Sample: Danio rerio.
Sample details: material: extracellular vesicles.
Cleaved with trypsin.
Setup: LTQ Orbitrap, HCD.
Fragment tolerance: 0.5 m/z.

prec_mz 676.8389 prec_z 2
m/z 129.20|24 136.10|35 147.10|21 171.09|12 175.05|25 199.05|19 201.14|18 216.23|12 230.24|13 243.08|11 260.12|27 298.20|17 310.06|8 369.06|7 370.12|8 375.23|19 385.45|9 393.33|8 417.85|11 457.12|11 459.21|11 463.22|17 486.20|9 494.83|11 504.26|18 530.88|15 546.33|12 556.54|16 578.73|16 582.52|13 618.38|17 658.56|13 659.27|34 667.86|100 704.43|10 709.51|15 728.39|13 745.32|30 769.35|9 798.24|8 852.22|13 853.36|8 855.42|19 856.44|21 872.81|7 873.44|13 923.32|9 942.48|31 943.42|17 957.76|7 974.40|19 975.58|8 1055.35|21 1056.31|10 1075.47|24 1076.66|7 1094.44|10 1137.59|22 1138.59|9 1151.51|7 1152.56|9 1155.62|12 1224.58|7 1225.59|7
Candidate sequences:
  QSYTQQIEDLK	almost certain
Modifications: none
Monoisotopic mass: 1351.6620 Da
Explained intensity: 47%
Bond coverage: 9 of 10
Measured neutral mass: 1351.663 Da
Interpreted peaks:
m/z 129.20|24(unknown) 136.10|35(Y immonium) 147.10|21(y1) 171.09|12(unknown) 175.05|25(unknown) 199.05|19(b2-NH3) 201.14|18(unknown) 216.23|12(b2) 230.24|13(unknown) 243.08|11(unknown) 260.12|27(y2) 298.20|17(unknown) 310.06|8(unknown) 369.06|7(unknown) 370.12|8(unknown) 375.23|19(y3) 385.45|9(unknown) 393.33|8(unknown) 417.85|11(unknown) 457.12|11(unknown) 459.21|11(unknown) 463.22|17(b4-NH3) 486.20|9(y4-H2O) 494.83|11(unknown) 504.26|18(y4) 530.88|15(unknown) 546.33|12(unknown) 556.54|16(unknown) 578.73|16(unknown) 582.52|13(unknown) 618.38|17(unknown) 658.56|13(unknown) 659.27|34(unknown) 667.86|100(p-H2O++) 704.43|10(unknown) 709.51|15(unknown) 728.39|13(y6-NH3) 745.32|30(y6) 769.35|9(unknown) 798.24|8(unknown) 852.22|13(unknown) 853.36|8(unknown) 855.42|19(y7-H2O) 856.44|21(y7-NH3) 872.81|7(unknown) 873.44|13(y7) 923.32|9(unknown) 942.48|31(unknown) 943.42|17(unknown) 957.76|7(unknown) 974.40|19(y8) 975.58|8(y8 isotope) 1055.35|21(unknown) 1056.31|10(unknown) 1075.47|24(b9-H2O) 1076.66|7(b9-H2O isotope) 1094.44|10(unknown) 1137.59|22(y9) 1138.59|9(y9 isotope) 1151.51|7(unknown) 1152.56|9(unknown) 1155.62|12(unknown) 1224.58|7(y10) 1225.59|7(y10 isotope)